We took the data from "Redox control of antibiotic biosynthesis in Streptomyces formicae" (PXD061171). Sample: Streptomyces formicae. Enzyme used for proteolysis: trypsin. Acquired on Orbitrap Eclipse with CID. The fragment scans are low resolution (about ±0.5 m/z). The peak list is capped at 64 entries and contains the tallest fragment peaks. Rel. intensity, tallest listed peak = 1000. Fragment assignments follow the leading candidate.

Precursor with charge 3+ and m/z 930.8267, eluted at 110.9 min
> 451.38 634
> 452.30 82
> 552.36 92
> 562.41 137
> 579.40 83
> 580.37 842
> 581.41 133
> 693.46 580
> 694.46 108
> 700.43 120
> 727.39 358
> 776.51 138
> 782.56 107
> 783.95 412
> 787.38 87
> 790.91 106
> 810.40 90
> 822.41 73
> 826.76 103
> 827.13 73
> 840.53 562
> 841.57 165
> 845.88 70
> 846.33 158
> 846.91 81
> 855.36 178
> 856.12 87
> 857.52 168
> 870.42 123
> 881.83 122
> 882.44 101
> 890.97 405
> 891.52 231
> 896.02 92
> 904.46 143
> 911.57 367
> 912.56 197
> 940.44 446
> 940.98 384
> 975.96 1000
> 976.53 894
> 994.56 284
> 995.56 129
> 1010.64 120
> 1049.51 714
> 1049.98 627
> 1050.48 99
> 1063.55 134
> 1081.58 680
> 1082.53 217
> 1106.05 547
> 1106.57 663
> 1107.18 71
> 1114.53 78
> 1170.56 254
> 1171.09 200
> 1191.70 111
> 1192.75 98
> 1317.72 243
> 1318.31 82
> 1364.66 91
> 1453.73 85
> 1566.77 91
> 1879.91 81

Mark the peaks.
[(451.38, "y1"), (580.37, "y2"), (693.46, "y3"), (840.53, "y4"), (911.57, "y5"), (1010.64, "y6"), (776.51, "b4"), (994.56, "b6"), (1364.66, "b9"), (790.91, "b11^2+"), (890.97, "b13^2+"), (1879.91, "b14"), (940.44, "b14^2+"), (975.96, "b15^2+"), (1049.51, "b16^2+"), (1106.05, "b17^2+"), (1170.56, "b18^2+"), (822.41, "y4-H2O"), (1063.55, "b7-H2O"), (562.41, "a3 or y2-H2O"), (846.33, "b12-H2O^2+ or y12-H2O^2+"), (855.36, "b12^2+ or y12^2+"), (1081.58, "b7 or y7"), (452.30, "y1 13C"), (581.41, "y2 13C"), (694.46, "y3 13C"), (841.57, "y4 13C"), (912.56, "y5 13C"), (995.56, "b6 13C")]

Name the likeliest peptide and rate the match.
(tmtpro)-GIDWFASPWDTEAVAFLEK(tmtpro)
Confidence in the match: 99%
Other candidates: nothing close

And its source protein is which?
N-acetylneuraminate synthase (KY5_4998, A0A291QES1), residues 113 to 131 (other genes whose proteins hold it: 1).